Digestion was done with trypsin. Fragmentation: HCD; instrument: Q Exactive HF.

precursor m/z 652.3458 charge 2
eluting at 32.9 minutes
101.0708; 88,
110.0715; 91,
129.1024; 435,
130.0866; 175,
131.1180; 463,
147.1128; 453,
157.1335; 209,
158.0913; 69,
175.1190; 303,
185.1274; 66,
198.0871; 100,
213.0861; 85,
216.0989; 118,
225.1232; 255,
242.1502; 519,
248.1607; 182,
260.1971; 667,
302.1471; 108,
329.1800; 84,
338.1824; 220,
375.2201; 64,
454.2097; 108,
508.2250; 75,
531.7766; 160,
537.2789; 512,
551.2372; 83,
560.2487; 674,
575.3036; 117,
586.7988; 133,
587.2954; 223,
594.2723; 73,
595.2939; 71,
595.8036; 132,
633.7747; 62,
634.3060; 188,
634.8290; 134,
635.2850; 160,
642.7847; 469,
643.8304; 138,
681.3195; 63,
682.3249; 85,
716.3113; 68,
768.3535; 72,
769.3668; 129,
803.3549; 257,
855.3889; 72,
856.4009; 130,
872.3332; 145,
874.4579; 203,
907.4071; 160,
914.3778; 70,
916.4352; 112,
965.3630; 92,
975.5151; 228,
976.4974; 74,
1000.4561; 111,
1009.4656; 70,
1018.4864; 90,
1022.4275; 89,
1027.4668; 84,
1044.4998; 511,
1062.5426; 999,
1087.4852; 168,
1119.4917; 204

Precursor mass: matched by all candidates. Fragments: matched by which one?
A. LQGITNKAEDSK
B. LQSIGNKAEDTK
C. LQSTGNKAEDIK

Best fit: C

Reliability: high, 99%
Assigned peaks: 101.0708 = imm. Q; 129.1024 = y_1-H2O; 130.0866 = y_1-NH3; 147.1128 = y_1; 198.0871 = QS-H2O internal; 216.0989 = QS internal; 225.1232 = b_2-NH3; 242.1502 = b_2; 260.1971 = y_2; 329.1800 = b_3; 375.2201 = y_3; 531.7766 = y_10^2; 575.3036 = y_5; 586.7988 = y_11-H2O^2; 587.2954 = y_11-NH3^2; 595.8036 = y_11^2; 643.8304 = p-NH3^2; 874.4579 = y_8; 975.5151 = y_9; 1027.4668 = b_10-NH3; 1044.4998 = b_10; 1062.5426 = y_10